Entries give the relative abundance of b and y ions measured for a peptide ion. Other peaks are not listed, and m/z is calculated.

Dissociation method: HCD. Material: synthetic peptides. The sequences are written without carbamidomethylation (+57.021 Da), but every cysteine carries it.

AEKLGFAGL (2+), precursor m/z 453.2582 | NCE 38
132.102	999 <y1+>;
189.123	799 <y2+>;
201.087	170 <b2+>;
260.160	90 <y3+>;
329.182	70 <b3+>;
353.218	50 <y7++>;
407.229	20 <y4+>;
442.266	110 <b4+>;
464.250	20 <y5+>;
499.287	110 <b5+>;
577.334	20 <y6+>;
646.356	130 <b6+>;
705.429	200 <y7+>;
717.393	30 <b7+>;
774.414	30 <b8+>;
834.472	20 <y8+>

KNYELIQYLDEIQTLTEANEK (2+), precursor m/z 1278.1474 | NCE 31
147.113	74 <y1+>;
243.145	148 <b2+>;
276.155	111 <y2+>;
390.198	444 <y3+>;
406.208	296 <b3+>;
461.235	777 <y4+>;
535.251	333 <b4+>;
590.278	444 <y5+>;
648.335	777 <b5+>;
691.326	888 <y6+>;
705.351	37 <b11++>;
761.419	999 <b6+>;
804.410	407 <y7+>;
876.446	74 <b14++>;
889.478	518 <b7+>;
905.457	518 <y8+>;
1033.516	518 <y9+>;
1052.541	444 <b8+>;
1146.600	222 <y10+>;
1165.625	259 <b9+>;
1275.643	296 <y11+>;
1280.652	222 <b10+>;
1390.670	370 <y12+>;
1409.695	111 <b11+>;
1503.754	259 <y13+>;
1522.779	148 <b12+>;
1650.837	37 <b13+>;
1666.817	259 <y14+>;
1794.876	111 <y15+>

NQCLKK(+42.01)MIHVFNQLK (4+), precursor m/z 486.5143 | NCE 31
147.113	460 <y1+>;
243.109	150 <b2+>;
260.197	180 <y2+>;
325.187	20 <y5++>;
374.721	40 <y6++>;
388.255	40 <y3+>;
432.230	30 <b10+++>;
433.913	50 <y10+++>;
443.251	430 <y7++>;
476.611	320 <y11+++>;
481.253	40 <b11+++>;
499.793	150 <y8++>;
502.298	300 <y4+>;
514.306	689 <y12+++>;
565.313	330 <y9++>;
567.649	729 <y13+++>;
598.307	40 <b9++>;
649.367	739 <y5+>;
650.366	999 <y10++>;
714.413	290 <y11++>;
721.376	160 <b11++>;
748.435	470 <y6+>;
770.955	80 <y12++>;
885.494	220 <y7+>;
998.578	30 <y8+>;
1129.619	30 <y9+>

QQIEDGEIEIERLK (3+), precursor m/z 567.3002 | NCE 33
147.113	260 <y1+>;
257.124	140 <b2+>;
260.197	100 <y2+>;
273.174	10 <y4++>;
329.716	90 <y5++>;
370.208	40 <b3+>;
394.237	90 <y6++>;
416.298	200 <y3+>;
450.779	230 <y7++>;
499.251	20 <b4+>;
515.301	40 <y8++>;
543.811	250 <y9++>;
545.341	450 <y4+>;
601.325	300 <y10++>;
614.278	10 <b5+>;
658.425	759 <y5+>;
665.846	400 <y11++>;
671.299	40 <b6+>;
722.388	290 <y12++>;
777.394	60 <b13++>;
787.467	999 <y6+>;
800.342	110 <b7+>;
900.551	320 <y7+>;
913.426	10 <b8+>;
1029.594	30 <y8+>;
1086.615	60 <y9+>;
1201.642	70 <y10+>;
1330.685	20 <y11+>

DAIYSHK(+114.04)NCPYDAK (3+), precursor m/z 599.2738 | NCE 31
147.113	90 <y1+>;
187.071	250 <b2+>;
218.150	310 <y2+>;
297.150	10 <y5++>;
300.155	110 <b3+>;
333.177	60 <y3+>;
377.165	20 <y6++>;
496.240	30 <y4+>;
522.249	10 <b8++>;
555.256	30 <y8++>;
593.293	240 <y5+>;
623.785	290 <y9++>;
667.301	380 <y10++>;
732.322	20 <b11++>;
748.833	999 <y11++>;
753.324	70 <y6+>;
789.836	10 <b12++>;
805.375	430 <y12++>;
840.894	20 <y13++>;
867.367	90 <y7+>;
1109.504	70 <y8+>

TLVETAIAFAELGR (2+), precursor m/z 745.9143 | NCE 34
175.119	50 <y1+>;
215.139	999 <b2+>;
232.140	80 <y2+>;
314.207	200 <b3+>;
345.224	140 <y3+>;
443.250	90 <b4+>;
474.267	110 <y4+>;
544.298	30 <b5+>;
545.304	200 <y5+>;
615.335	70 <b6+>;
692.373	410 <y6+>;
728.419	20 <b7+>;
763.410	739 <y7+>;
876.494	559 <y8+>;
947.531	360 <y9+>;
1048.579	440 <y10+>;
1177.621	460 <y11+>;
1276.690	240 <y12+>

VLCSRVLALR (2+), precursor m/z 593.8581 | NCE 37
175.119	999 <y1+>;
213.160	210 <b2+>;
288.203	70 <y2+>;
358.200	30 <b6++>;
359.240	150 <y3+>;
373.190	60 <b3+>;
407.767	120 <y7++>;
460.222	20 <b4+>;
472.324	150 <y4+>;
487.782	80 <y8++>;
544.324	70 <y9++>;
571.393	180 <y5+>;
616.324	140 <b5+>;
715.392	60 <b6+>;
828.476	110 <b7+>;
899.513	380 <b8+>;
1012.597	240 <b9+>

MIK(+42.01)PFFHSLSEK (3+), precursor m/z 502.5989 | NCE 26
147.113	50 <y1+>;
245.132	110 <b2+>;
350.685	50 <y6++>;
363.187	30 <y3+>;
415.237	140 <b3+>;
424.219	20 <y7++>;
472.247	20 <b7++>;
476.271	20 <y4+>;
497.753	20 <y8++>;
546.280	609 <y9++>;
563.304	90 <y5+>;
631.332	999 <y10++>;
687.874	160 <y11++>;
700.362	60 <y6+>;
847.431	70 <y7+>;
994.499	50 <y8+>;
1091.552	190 <y9+>

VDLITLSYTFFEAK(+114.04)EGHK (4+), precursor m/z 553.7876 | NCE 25
147.113	40 <y1+>;
215.103	180 <b2+>;
328.187	170 <b3+>;
341.193	40 <y3+>;
402.868	40 <y9+++>;
436.551	70 <y10+++>;
441.271	100 <b4+>;
456.730	30 <y7++>;
470.236	40 <y4+>;
490.905	120 <y11+++>;
519.916	40 <y12+++>;
530.265	310 <y8++>;
542.318	180 <b5+>;
603.799	629 <y9++>;
654.323	999 <y10++>;
712.374	40 <y5+>;
735.854	509 <y11++>;
742.435	30 <b7+>;
779.370	879 <y12++>;
783.411	100 <y6+>;
835.912	140 <y13++>;
886.436	210 <y14++>;
912.453	80 <y7+>;
942.978	60 <y15++>;
1059.522	70 <y8+>

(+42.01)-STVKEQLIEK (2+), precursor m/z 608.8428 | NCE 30
147.113	529 <y1+>;
231.098	140 <b2+>;
276.155	759 <y2+>;
330.166	290 <b3+>;
358.185	30 <b6++>;
389.239	280 <y3+>;
414.727	50 <b7++>;
444.263	370 <y7++>;
458.261	20 <b4+>;
493.798	250 <y8++>;
502.324	140 <y4+>;
544.322	390 <y9++>;
587.304	210 <b5+>;
630.382	200 <y5+>;
715.362	330 <b6+>;
759.425	739 <y6+>;
828.446	350 <b7+>;
887.520	999 <y7+>;
941.530	160 <b8+>;
986.588	160 <y8+>;
1070.573	90 <b9+>;
1087.636	40 <y9+>

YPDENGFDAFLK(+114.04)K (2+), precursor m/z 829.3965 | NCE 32
147.113	230 <y1+>;
261.123	120 <b2+>;
376.150	220 <b3+>;
389.251	999 <y2+>;
502.335	420 <y3+>;
505.193	200 <b4+>;
619.236	110 <b5+>;
641.825	20 <y10++>;
649.403	290 <y4+>;
676.257	50 <b6+>;
699.338	30 <y11++>;
720.440	460 <y5+>;
747.865	789 <y12++>;
756.344	30 <b12++>;
823.326	40 <b7+>;
835.467	360 <y6+>;
938.353	150 <b8+>;
982.536	210 <y7+>;
1009.390	100 <b9+>;
1039.557	470 <y8+>;
1153.600	340 <y9+>;
1156.458	80 <b10+>;
1269.542	80 <b11+>;
1282.643	180 <y10+>;
1397.670	350 <y11+>;
1494.722	80 <y12+>

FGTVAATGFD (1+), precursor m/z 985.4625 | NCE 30
205.097	410 <b2+>;
281.113	519 <y2+>;
306.145	999 <b3+>;
338.135	270 <y3+>;
405.213	280 <b4+>;
439.182	440 <y4+>;
476.250	350 <b5+>;
510.219	230 <y5+>;
547.287	250 <b6+>;
581.257	180 <y6+>;
648.335	120 <b7+>;
705.357	140 <b8+>